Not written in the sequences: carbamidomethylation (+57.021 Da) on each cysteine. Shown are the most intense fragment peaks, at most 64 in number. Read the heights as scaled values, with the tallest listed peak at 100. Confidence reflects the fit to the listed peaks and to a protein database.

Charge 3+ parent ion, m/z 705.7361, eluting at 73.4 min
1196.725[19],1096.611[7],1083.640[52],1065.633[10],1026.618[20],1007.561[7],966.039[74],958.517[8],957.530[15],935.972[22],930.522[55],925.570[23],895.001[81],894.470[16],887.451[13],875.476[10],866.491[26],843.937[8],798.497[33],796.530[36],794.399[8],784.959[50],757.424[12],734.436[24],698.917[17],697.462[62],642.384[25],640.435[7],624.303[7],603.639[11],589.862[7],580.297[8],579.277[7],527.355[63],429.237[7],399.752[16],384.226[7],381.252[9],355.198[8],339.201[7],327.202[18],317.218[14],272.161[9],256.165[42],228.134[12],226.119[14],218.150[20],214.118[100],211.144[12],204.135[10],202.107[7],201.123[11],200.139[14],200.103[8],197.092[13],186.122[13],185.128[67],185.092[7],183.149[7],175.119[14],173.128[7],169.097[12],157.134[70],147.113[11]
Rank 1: ALAAGYTALAVTVDTPVLGRR (prob. 99%)
PTMs: none
Chemical formula: C94H159N27O28
Calculated mass: 2114.1848 Da
Error: +0.8 ppm
Intensity explained: 46%
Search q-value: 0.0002
From protein: Glycolate Oxidase (GOX, D8LDI6)
Organism: Ectocarpus siliculosus
Measured neutral mass: 2114.186 Da
Stretches of unproven order: A1-L2, L9-D14, T15-R20
Assigned peaks:
ion	m/z
a2	157.134
internal VT-CO	173.128
y1	175.119
b2	185.128
internal AAG	200.103
internal VT	201.123
b3	256.165
internal AVT	272.161
b4	327.202
b5	384.226
y7^2+	399.752
y13^2+	698.917
y14^2+	734.436
y15^2+	784.959
y7	798.497
y16^2+	866.491
y17^2+	895.001
y18^2+	930.522
y19-NH3^2+	957.530
y19^2+	966.039
y10-NH3	1096.611
Looks chimeric with: VNLGTEVGLPLVAK (2+), giving y1 147.113, b2 214.118, y2 218.150, y3 317.218, y5 527.355, y6 640.435, y7 697.462, y8 796.530, y9 925.570, y10 1026.618, y11 1083.640, y12 1196.725

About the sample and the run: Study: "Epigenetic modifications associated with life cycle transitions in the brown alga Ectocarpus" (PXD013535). In terms of species, the sample is from Ectocarpus siliculosus. Recorded for this sample: strain: Ec32; material: histones from isolated nuclei; extract: acid-extracted histones, SDS-PAGE gel band, protease digest. Digestion of the proteins employed trypsin. The mass spectrometer used was Q Exactive HF-X, with HCD as the fragmentation method.